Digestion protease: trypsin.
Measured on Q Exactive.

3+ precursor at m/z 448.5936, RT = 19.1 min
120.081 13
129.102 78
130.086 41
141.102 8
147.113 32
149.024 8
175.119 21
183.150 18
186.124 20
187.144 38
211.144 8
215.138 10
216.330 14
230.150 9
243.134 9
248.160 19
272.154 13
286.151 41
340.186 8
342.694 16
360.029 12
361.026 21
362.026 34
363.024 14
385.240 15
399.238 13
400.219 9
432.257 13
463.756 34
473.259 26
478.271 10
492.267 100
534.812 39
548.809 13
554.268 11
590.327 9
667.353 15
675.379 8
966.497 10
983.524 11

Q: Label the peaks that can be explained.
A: {"y1+": 147.113, "y2+": 248.160, "b4++": 286.151, "b5++": 342.694, "b6++": 399.238, "b7++": 463.756, "b8+": 983.524, "b8++": 492.267, "b9++": 548.809, "y1-H2O+": 129.102, "y1-NH3+": 130.086, "y2-H2O+": 230.150, "b4-NH3+": 554.268, "b5-NH3+": 667.353, "b8-NH3+": 966.497, "b10-H2O++": 590.327, "int. LT-CO": 187.144, "int. LT": 215.138, "int. EI": 243.134}

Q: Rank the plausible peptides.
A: RREEIIEGLTK 99%